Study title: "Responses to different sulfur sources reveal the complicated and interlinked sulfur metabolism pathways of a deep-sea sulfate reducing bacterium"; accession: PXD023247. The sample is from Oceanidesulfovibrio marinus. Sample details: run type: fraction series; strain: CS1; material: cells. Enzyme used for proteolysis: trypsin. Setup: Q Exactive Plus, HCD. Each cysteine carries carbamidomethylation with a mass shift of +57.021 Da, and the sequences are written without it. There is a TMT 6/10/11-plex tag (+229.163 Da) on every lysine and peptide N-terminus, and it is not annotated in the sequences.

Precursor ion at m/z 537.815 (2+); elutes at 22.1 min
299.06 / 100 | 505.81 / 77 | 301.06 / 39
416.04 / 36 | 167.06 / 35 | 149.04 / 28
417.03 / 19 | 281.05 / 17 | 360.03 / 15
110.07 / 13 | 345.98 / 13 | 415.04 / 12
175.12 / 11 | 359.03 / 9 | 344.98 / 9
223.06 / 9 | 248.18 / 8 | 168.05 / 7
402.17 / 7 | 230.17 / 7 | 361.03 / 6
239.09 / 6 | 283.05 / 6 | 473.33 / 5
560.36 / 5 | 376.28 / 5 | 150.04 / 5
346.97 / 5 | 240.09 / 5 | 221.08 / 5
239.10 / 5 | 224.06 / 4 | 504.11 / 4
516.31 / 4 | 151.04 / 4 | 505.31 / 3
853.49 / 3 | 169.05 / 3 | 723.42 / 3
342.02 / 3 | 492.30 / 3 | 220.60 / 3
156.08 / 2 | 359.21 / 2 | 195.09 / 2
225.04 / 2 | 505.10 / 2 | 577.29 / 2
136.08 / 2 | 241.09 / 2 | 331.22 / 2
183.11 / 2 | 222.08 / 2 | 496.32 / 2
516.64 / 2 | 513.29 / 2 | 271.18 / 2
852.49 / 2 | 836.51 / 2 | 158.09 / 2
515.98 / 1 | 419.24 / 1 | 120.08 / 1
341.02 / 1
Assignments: 175.12 y1 +R, 359.21 b1 +E, 577.29 b3 +AM[+15.9949], 158.09 y1-NH3, 271.18 y2-NH3, 513.29 b3-CH4SO, 723.42 b5-CH4SO, 836.51 b6-CH4SO, 331.22 a1, 505.81 precursor-CH4SO++, 230.17 tag ion
Suggested sequence: EAM[+15.9949]PLLR
Estimated confidence: 0.85
Modifications: oxidation on M3
Monoisotopic mass: 1073.6106 Da
Bonds covered: 3 of 6
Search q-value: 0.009